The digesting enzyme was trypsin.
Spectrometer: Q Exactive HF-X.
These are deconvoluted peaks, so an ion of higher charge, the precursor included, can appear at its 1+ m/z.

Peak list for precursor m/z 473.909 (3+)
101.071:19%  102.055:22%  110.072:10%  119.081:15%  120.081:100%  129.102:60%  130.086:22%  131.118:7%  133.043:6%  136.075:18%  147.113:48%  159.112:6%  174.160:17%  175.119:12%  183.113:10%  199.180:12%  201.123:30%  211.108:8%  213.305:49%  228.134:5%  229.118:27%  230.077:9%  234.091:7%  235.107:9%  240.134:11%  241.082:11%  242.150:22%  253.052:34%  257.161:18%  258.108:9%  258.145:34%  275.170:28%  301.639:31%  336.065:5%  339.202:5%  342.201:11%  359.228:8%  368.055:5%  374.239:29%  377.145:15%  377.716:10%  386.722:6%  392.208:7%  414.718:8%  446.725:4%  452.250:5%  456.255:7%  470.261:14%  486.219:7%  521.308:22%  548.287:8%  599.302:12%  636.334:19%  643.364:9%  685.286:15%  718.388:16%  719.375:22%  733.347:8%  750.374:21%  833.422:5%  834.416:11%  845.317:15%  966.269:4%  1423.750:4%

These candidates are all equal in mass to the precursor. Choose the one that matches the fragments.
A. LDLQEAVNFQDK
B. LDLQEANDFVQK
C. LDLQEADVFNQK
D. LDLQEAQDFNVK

Answer: B, LDLQEANDFVQK.

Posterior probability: 99%
Peak annotations: 120.081 -> imm(F); 129.102 -> y1-H2O; 147.113 -> y1; 258.145 -> y2-NH3; 201.123 -> a2; 374.239 -> y3; 275.170 -> y2; 229.118 -> b2; 102.055 -> imm(E); 130.086 -> y1-NH3; 521.308 -> y4; 242.150 -> internal-LQ; 750.374 -> y6; 101.071 -> imm(Q); 636.334 -> y5; 257.161 -> y2-H2O; 377.145 -> internal-NDF; 470.261 -> b4; 599.302 -> b5; 342.201 -> b3; 258.108 -> internal-QE; 230.077 -> internal-ND; 211.108 -> b2-H2O; 733.347 -> y6-NH3; 486.219 -> internal-DLQE; 228.134 -> internal-VQ; 452.250 -> b4-H2O